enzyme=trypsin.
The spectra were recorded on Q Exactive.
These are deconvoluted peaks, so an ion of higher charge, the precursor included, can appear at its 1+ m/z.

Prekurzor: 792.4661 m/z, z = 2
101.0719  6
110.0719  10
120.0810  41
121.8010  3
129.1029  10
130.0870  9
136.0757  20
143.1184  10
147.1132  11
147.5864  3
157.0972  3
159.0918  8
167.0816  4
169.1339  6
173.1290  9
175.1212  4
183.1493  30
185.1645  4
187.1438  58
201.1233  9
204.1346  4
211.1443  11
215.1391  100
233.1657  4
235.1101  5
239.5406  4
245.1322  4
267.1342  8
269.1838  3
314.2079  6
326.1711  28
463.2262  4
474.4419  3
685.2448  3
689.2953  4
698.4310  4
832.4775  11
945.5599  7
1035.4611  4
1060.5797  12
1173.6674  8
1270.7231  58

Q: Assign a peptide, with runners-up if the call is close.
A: TLVPLDIDTIVASVK
Estimated probability: 0.99

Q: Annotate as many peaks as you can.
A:
y1-H2O: 129.1029
y1-NH3: 130.0870
y1: 147.1132
int PL-CO: 183.1493
a2: 187.1438
int PL: 211.1443
b2: 215.1391
b3: 314.2079
int PLD: 326.1711
y8: 832.4775
y9: 945.5599
y10: 1060.5797
y11: 1173.6674
y12: 1270.7231

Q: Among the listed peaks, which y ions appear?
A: y1, y8, y9, y10, y11 and y12.

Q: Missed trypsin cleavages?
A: No missed sites.

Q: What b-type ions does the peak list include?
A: b2 and b3.

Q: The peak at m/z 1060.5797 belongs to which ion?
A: Ion: y10. m/z: 1060.5797. Corresponds to the last 10 residues (DIDTIVASVK), charge 1+.